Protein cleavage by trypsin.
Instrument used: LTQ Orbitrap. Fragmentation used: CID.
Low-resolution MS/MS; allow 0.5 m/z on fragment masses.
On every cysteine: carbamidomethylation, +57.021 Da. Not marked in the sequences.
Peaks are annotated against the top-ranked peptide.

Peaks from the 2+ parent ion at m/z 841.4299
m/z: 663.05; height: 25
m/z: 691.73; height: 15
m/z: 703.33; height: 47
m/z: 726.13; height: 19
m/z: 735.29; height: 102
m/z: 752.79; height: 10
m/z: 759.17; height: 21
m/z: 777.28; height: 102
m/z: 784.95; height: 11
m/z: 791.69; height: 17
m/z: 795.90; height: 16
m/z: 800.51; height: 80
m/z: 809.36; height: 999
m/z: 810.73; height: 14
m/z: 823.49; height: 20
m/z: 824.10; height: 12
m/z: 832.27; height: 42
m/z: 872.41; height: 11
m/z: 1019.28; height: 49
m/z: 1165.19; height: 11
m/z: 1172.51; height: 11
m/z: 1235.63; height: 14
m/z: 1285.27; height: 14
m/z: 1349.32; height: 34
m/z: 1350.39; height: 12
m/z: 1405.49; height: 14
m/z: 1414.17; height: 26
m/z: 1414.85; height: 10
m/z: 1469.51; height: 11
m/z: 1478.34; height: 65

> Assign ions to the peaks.
663.05 b6, 735.29 y13²⁺, 759.17 y7, 832.27 precursor-H2O²⁺, 1349.32 b12, 1350.39 b12 isotope, 1478.34 b13

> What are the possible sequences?
1. LVSM(ox)TDM(ox)LNKALEGK - firm

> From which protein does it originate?
Fructose-bisphosphate aldolase (C8U37_11733, A0A2T5IF45), residues 4 to 18.

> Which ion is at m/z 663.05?
It is b6 at m/z 663.05: the first 6 residues (LVSMTD), charge 1+.

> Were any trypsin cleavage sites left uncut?
Missed cleavage count: 1; located after K10.